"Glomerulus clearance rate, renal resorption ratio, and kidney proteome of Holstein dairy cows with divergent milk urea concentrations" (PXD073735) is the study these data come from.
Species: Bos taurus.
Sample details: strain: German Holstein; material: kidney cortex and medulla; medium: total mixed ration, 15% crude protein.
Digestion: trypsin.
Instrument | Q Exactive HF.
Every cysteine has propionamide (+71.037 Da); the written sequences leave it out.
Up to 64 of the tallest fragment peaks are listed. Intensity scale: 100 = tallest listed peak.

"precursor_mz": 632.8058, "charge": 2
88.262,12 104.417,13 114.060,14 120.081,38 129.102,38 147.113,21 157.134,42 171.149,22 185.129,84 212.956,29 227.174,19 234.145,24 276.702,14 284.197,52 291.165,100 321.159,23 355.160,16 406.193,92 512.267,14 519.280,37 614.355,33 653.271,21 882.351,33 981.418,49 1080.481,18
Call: ALVVDNGSGMCK
Estimated confidence: almost certain
Elemental formula: C51H89N15O18S2
Error: +1.5 ppm
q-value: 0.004
Neutral mass: 1263.597 Da
Peptide ends: one end was not made by the enzyme
Order not shown by the fragments: A1-L2, D5-N6, G7-M10
Peak labels: y1-H2O (129.102), y1 (147.113), a2 (157.134), b2 (185.129), b3 (284.197), y2 (321.159), y6 (653.271), y8 (882.351), y9 (981.418), y10 (1080.481)